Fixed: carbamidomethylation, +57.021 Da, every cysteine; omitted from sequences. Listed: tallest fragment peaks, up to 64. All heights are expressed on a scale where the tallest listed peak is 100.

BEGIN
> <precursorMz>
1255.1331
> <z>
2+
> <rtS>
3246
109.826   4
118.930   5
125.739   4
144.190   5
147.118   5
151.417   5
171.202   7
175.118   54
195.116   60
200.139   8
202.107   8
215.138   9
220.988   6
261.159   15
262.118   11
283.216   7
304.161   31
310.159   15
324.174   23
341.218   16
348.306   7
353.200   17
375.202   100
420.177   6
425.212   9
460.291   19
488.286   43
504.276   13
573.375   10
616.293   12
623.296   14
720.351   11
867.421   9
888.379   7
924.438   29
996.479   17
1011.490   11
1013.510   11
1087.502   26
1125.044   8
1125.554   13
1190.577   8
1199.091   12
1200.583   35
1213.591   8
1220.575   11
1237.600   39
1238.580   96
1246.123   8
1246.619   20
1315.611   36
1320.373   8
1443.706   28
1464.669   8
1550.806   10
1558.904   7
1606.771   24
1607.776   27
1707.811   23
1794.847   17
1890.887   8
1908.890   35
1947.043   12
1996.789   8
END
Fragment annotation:
m/z 375.202: b3
m/z 175.118: y1
m/z 488.286: b4
m/z 1315.611: y11
m/z 1908.890: y16
m/z 1200.583: y10
m/z 924.438: y8
m/z 1443.706: y12
m/z 1607.776: y13 iso1
m/z 1087.502: y9
m/z 1606.771: y13
m/z 1707.811: y14
m/z 1246.619: precursor-NH3++
m/z 460.291: a4
m/z 1794.847: y15
m/z 341.218: internal NLI
m/z 261.159: b2
m/z 1125.554: y19++ iso1
m/z 504.276: y4
m/z 616.293: y5-NH3
m/z 262.118: internal FN
m/z 1011.490: y17++
m/z 720.351: y6
m/z 215.138: internal LT
m/z 867.421: y7
m/z 1890.887: y16-H2O
m/z 1125.044: y19++
m/z 1246.123: precursor-H2O++
First choice: IFNLINSTYKDLYGFSELTDR
Confidence in the match: 0.99
Lower-ranked matches: none
Calculated mass: 2508.2537 Da | Mass error: -0.8 ppm | Matched intensity: 56% | Bonds covered: 16 of 20 | Neutral mass: 2508.252 Da | Order not fixed by the main ion series: I1-F2, S16-E17, L18-D20

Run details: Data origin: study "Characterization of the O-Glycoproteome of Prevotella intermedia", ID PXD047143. Organism of origin: Prevotella intermedia ATCC 25611 = DSM 20706. The proteins had been digested by trypsin. MS instrument: Orbitrap Fusion Lumos.